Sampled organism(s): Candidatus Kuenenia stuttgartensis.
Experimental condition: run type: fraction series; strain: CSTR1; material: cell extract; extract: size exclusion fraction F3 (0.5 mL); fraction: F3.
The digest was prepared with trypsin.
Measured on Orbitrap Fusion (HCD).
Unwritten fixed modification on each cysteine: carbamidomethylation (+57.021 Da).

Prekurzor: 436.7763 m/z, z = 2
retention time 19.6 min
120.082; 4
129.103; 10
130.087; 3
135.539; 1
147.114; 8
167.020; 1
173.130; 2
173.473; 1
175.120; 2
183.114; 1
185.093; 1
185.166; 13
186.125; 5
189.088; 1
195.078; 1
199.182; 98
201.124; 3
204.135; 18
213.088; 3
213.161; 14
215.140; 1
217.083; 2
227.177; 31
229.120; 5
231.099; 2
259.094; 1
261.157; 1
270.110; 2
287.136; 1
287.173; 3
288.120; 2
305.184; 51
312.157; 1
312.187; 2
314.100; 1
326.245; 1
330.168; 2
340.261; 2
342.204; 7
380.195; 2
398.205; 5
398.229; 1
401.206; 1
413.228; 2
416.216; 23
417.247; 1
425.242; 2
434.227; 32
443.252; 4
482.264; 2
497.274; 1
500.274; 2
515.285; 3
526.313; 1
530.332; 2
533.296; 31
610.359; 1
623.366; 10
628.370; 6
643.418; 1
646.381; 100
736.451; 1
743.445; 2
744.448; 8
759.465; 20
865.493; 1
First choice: IILVETGK [very high, 99%]
PTMs: none; Theoretical neutral mass: 871.5379 Da; Precursor error: +0.2 ppm; Cleavages seen: 7 of 7; From protein: S-layer protein (KsCSTR_09970, A0A6G7GLF5); Species: Kuenenia stuttgartiensis; Observed mass: 871.538 Da; Cleavage: one end was not made by the enzyme
Annotated peaks: {"y_1": 147.114, "y_2": 204.135, "y_3": 305.184, "y_4": 434.227, "y_5": 533.296, "y_6": 646.381, "y_7": 759.465, "b_2": 227.177, "b_3": 340.261, "y_1-H2O": 129.103, "y_1-NH3": 130.087, "y_2-H2O": 186.125, "y_3-H2O": 287.173, "y_4-H2O": 416.216, "y_5-H2O": 515.285, "y_6-H2O": 628.370, "a_2": 199.182, "int(LV-CO)": 185.166, "int(VE-CO)": 201.124, "int(ET-H2O)": 213.088, "int(LV)": 213.161, "int(VE)": 229.120, "int(ET)": 231.099, "int(ETG-H2O)": 270.110, "int(ETG)": 288.120, "int(VET-H2O)": 312.157, "int(ILV)": 326.245, "int(VET)": 330.168, "int(LVE)": 342.204, "int(LVET)": 443.252}